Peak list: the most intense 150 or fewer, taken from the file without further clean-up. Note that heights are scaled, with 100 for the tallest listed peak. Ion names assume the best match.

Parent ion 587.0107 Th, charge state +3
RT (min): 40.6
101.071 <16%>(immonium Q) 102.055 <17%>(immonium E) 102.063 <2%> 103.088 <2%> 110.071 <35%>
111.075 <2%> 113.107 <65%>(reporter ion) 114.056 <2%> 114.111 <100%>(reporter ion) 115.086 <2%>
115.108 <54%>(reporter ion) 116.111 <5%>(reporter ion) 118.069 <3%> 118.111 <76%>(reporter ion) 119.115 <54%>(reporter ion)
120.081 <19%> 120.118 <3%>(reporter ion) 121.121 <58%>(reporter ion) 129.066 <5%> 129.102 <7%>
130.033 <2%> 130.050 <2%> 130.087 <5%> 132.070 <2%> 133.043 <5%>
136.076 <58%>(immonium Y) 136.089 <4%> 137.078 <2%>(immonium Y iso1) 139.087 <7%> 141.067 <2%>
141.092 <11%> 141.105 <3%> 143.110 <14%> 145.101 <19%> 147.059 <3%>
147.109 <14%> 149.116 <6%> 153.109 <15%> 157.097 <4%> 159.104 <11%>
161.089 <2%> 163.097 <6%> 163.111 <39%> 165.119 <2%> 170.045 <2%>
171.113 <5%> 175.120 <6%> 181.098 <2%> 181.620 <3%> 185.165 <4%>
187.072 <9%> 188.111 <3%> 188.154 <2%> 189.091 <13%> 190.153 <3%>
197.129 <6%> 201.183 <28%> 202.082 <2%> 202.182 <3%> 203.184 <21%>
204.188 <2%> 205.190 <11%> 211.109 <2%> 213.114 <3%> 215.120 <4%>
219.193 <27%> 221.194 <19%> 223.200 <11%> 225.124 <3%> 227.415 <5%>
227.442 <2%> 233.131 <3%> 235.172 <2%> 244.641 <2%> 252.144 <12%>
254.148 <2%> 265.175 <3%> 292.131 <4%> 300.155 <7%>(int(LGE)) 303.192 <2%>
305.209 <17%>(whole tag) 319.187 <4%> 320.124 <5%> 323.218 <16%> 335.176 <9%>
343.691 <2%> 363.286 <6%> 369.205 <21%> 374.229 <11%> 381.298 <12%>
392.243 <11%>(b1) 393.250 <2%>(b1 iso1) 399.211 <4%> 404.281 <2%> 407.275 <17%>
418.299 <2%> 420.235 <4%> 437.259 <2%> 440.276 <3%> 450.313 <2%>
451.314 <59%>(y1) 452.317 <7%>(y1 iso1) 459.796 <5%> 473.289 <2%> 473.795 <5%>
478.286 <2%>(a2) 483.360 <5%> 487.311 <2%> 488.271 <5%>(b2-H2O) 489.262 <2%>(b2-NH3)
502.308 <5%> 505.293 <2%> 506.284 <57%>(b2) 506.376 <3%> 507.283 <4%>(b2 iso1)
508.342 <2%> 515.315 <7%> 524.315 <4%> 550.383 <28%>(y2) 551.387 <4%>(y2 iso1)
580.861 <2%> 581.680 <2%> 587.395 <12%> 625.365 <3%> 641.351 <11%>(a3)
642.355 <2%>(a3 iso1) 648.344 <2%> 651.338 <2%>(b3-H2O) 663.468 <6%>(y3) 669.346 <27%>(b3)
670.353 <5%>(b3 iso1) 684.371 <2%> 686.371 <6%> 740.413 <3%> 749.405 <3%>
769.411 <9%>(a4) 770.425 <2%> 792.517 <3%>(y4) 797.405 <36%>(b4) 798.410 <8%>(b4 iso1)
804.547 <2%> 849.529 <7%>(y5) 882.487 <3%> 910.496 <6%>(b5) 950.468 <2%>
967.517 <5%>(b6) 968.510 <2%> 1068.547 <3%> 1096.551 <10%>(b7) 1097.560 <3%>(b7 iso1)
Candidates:
* [iTRAQ8plex]-SNYQLGELVK[iTRAQ8plex] - very strong
PTMs: an iTRAQ 8-plex tag on the N-terminus and an iTRAQ 8-plex tag on K10; Formula: C65[13C]14H131N19[15N]2O23; Precursor mass error: -2.0 ppm; Matched intensity: 55%; Bond coverage: 9 of 9

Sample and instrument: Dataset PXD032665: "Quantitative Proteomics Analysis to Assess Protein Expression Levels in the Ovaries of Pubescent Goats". Taxonomy: Capra hircus. For digestion, trypsin was used. The instrument was Q Exactive HF.